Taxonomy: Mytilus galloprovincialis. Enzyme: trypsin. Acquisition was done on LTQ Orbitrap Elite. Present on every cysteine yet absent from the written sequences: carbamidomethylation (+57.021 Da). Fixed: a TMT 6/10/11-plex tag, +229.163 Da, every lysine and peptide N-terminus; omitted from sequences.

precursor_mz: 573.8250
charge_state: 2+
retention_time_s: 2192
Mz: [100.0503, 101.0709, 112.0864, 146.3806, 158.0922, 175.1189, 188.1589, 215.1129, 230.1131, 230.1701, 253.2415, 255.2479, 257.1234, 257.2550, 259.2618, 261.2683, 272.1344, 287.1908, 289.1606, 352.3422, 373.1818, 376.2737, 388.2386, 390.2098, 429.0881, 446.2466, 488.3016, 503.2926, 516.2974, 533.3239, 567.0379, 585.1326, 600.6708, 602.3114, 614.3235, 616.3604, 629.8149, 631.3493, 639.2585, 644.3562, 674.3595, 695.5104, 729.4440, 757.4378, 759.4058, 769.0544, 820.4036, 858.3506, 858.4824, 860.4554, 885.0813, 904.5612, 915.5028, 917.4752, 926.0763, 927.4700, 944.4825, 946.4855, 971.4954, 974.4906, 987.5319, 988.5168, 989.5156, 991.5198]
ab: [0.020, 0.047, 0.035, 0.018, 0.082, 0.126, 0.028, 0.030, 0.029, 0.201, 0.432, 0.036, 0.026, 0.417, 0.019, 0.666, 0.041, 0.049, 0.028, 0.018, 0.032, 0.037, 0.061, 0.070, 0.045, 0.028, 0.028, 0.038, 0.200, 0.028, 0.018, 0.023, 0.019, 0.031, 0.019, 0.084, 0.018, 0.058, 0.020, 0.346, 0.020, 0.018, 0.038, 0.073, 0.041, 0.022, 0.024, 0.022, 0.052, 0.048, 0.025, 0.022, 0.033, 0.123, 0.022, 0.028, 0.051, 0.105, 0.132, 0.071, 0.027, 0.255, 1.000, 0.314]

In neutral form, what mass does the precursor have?
The neutral mass is 1145.635 Da, from (m/z − 1.00728) × 2.

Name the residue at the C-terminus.
Residue: arginine (R).

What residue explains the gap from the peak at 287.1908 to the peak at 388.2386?
The distance between the peaks is 101.0478, which fits the residue mass of threonine (T), 101.0477.

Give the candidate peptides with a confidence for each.
GTQQITGGR
Probability: 0.99

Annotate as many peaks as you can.
101.0709: Q immonium | 112.0864: R-NH3 immonium | 158.0922: y1-NH3 | 175.1189: y1 | 215.1129: y2-NH3 | 230.1701: intact tag | 272.1344: y3-NH3 | 287.1908: b1 | 289.1606: y3 | 373.1818: y4-NH3 | 388.2386: b2 | 390.2098: y4 | 488.3016: a3 | 503.2926: y5 | 516.2974: b3 | 614.3235: y6-NH3 | 616.3604: a4 | 631.3493: y6 | 644.3562: b4 | 729.4440: a5 | 757.4378: b5 | 759.4058: y7 | 858.4824: b6 | 860.4554: y8 | 915.5028: b7

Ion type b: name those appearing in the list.
b1, b2, b3, b4, b5, b6 and b7.

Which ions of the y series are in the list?
y1, y3, y4, y5, y6, y7 and y8.

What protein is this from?
Neuronal cell adhesion molecule (MGAL_10B040741, A0A8B6CBW5), residues 451 to 459.